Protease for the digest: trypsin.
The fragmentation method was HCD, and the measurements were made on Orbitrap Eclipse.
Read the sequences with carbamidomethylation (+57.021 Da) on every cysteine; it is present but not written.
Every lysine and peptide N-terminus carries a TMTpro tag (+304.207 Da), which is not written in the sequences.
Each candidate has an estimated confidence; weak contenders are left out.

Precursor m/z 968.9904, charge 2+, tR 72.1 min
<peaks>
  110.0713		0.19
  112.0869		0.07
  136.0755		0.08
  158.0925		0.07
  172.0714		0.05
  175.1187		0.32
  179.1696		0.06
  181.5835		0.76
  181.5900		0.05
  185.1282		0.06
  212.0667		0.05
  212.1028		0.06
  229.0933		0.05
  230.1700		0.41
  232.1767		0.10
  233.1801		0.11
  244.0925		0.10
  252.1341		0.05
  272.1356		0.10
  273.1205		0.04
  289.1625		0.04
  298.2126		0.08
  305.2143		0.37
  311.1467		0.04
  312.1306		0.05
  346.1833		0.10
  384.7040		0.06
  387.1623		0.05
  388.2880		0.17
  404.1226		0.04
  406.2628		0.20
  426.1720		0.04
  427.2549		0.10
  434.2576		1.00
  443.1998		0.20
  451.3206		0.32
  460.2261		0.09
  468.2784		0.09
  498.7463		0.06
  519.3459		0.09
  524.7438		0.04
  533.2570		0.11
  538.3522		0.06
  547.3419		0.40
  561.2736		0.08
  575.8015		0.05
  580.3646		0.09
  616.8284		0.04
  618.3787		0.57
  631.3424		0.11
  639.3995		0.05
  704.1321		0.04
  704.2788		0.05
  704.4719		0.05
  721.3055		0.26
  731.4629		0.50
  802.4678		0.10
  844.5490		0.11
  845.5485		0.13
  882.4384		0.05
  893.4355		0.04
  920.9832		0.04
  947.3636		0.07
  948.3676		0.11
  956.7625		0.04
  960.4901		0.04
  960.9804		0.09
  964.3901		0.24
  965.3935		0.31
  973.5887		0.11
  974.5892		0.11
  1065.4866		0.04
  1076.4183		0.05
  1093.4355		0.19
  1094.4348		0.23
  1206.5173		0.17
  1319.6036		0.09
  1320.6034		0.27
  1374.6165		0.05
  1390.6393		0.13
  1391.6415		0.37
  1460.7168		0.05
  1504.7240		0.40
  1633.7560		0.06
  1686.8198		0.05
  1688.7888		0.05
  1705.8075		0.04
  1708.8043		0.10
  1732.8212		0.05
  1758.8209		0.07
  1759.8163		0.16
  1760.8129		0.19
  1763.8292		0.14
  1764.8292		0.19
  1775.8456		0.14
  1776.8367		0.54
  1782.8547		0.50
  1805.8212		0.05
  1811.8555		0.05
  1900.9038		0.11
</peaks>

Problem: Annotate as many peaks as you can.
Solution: 112.0869: imm. R-NH3; 158.0925: y1-NH3; 175.1187: y1; 272.1356: y2-NH3; 273.1205: internal TNG; 289.1625: y2; 298.2126: internal IAL; 305.2143: tag ion; 346.1833: y3; 387.1623: internal TNGN; 404.1226: internal NEC; 406.2628: a1; 427.2549: internal ALIE; 434.2576: b1; 443.1998: y4-NH3; 460.2261: y4; 519.3459: a2; 547.3419: b2; 561.2736: y5; 618.3787: b3; 704.2788: y6-NH3; 721.3055: y6; 731.4629: b4; 844.5490: b5; 947.3636: y8-NH3; 964.3901: y8; 973.5887: b6; 974.5892: b6 13C; 1093.4355: y9; 1094.4348: y9 13C; 1206.5173: y10; 1319.6036: y11; 1390.6393: y12; 1460.7168: b10-NH3

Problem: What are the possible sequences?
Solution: EIALIENECTNGNR
Reliability: 99%